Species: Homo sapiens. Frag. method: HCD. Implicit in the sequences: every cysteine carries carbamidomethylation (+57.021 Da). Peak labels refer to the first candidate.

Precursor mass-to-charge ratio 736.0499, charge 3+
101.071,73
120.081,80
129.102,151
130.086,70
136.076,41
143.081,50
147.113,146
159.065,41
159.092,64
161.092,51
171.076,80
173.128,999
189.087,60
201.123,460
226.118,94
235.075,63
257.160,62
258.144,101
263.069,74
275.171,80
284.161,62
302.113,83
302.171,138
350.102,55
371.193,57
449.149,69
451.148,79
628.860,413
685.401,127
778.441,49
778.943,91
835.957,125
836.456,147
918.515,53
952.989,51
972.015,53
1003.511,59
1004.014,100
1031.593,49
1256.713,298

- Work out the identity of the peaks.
  147.113 [y1 +K], 275.171 [y2 +Q], 918.515 [y8], 1031.593 [y9 +L], 1256.713 [y11 +PQ], 628.860 [y11++], 685.401 [y12++ +L], 778.441 [y13++ +W], 835.957 [y14++ +D], 952.989 [y16++ +SM[+15.9949]], 1003.511 [y17++ +T], 201.123 [b2 +SL], 302.171 [b3 +T], 129.102 [y1-H2O], 130.086 [y1-NH3], 257.160 [y2-H2O], 258.144 [y2-NH3], 284.161 [b3-H2O], 371.193 [b4-H2O], 173.128 [a2], 143.081 [int(AA)], 161.092 [int(TS-CO)], 171.076 [int(TS-H2O)], 189.087 [int(TS)], 226.118 [int(PQ)], 235.075 [int(SM[+15.9949])], 263.069 [int(M[+15.9949]D)], 302.113 [int(DW)], 350.102 [int(SM[+15.9949]D)], 449.149 [int(M[+15.9949]DW)], 451.148 [int(TSM[+15.9949]D)], 101.071 [immonium Q], 159.092 [immonium W], 778.943 [y13++ isotope], 836.456 [y14++ isotope], 1004.014 [y17++ isotope]

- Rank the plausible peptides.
    SLTSM[+15.9949]DWLPQLTMRAAIQK, very high, 99%

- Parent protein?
  Forkhead box protein J3 (FOXJ3, Q9UPW0), residues 23 to 41.

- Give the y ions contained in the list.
  y1, y2, y8, y9, y11, y12, y13, y14, y16 and y17.

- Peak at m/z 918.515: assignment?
  Ion y8 is the peak at m/z 918.515: the last 8 residues (TMRAAIQK), charge 1+.